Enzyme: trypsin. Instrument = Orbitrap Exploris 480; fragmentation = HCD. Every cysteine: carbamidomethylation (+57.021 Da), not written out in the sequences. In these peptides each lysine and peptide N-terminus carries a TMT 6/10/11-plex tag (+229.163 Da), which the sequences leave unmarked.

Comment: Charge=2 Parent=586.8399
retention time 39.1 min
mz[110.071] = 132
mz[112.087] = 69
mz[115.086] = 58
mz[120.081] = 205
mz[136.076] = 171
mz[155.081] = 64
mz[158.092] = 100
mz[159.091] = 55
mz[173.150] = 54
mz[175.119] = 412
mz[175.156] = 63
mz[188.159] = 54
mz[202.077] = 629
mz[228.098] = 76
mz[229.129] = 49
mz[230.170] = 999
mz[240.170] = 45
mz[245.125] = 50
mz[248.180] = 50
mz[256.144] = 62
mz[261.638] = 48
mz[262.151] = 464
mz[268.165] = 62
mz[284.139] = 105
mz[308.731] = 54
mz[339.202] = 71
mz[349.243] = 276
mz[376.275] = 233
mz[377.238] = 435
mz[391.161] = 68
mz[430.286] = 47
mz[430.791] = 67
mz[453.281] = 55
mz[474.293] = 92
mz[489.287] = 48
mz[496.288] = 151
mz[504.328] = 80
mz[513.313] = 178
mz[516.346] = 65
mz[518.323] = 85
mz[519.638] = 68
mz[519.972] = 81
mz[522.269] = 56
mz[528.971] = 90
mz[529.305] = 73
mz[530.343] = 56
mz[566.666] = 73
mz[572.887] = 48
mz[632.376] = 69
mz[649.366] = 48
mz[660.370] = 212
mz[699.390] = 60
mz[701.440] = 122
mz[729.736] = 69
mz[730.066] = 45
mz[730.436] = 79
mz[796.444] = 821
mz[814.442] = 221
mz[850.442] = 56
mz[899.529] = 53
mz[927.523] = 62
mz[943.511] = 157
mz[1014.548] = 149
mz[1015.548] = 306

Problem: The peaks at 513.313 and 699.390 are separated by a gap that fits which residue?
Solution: Observed 186.077, residue mass 186.079, matched to tryptophan (W).

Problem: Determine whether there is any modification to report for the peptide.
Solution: No, there is none to report.

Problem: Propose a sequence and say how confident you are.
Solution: FPWPGIAR
Probability correct: 98%

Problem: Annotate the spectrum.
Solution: 112.087 is imm. R-NH3; 120.081 is imm. F; 158.092 is y1-NH3; 159.091 is imm. W; 175.119 is y1; 229.129 is y2-NH3; 230.170 is intact tag; 268.165 is int. PGI; 339.202 is int. PGIA; 349.243 is a1; 377.238 is b1; 474.293 is b2; 496.288 is y5-NH3; 513.313 is y5; 632.376 is a3; 660.370 is b3; 699.390 is y6; 796.444 is y7; 814.442 is b5; 899.529 is a6; 927.523 is b6

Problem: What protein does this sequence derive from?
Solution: Acetate--CoA ligase (acs, A0AAD0YT04, Chryseobacterium indologenes), residues 455 to 462 (not unique: other genes encoding it, 3).

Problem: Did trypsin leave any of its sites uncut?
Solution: There are none.

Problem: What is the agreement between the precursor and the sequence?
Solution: The theoretical value, m/z 586.8425, yields a relative error of -4.5 ppm.

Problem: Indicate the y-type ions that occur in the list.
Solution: y1, y5, y6 and y7.